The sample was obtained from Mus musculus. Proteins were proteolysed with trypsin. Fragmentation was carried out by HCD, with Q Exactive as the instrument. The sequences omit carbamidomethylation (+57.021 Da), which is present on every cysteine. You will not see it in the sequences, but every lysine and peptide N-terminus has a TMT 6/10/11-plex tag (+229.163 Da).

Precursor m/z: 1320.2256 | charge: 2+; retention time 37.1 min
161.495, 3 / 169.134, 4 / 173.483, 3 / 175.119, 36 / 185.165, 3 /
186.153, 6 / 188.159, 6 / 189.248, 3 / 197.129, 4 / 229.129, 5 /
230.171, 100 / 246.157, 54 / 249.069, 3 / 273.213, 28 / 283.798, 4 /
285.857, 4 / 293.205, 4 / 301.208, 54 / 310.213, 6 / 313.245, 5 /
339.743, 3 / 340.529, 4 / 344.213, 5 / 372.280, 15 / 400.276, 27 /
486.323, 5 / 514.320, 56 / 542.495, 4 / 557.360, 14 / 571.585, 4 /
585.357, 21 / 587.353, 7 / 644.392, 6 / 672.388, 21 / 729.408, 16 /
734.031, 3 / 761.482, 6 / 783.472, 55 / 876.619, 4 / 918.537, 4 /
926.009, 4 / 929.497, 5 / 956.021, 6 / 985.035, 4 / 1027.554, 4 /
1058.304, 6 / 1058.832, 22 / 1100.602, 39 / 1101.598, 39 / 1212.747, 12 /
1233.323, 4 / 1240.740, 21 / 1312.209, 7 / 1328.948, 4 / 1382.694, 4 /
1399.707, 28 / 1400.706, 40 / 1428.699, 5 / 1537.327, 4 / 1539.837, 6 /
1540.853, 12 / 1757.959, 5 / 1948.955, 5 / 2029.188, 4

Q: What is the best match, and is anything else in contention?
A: {"AVNASGPGKPSDTSEPVLVEAR": "99%"}

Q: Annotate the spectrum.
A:
- cleaved tag, 230.171
- b3, 514.320
- y7, 783.472
- y2, 246.157
- b1, 301.208
- y13 M+1, 1400.706
- y10 M+1, 1101.598
- y10, 1100.602
- y1, 175.119
- a1, 273.213
- y13, 1399.707
- b2, 400.276
- b5, 672.388
- b9, 1240.740
- b4, 585.357
- b6, 729.408
- a2, 372.280
- a4, 557.360
- a9, 1212.747
- y5, 587.353
- int. PVL, 310.213
- a5, 644.392
- y16(2+), 956.021
- a3, 486.323
- y2-17, 229.129
- int. PV-28, 169.134
- int. PV, 197.129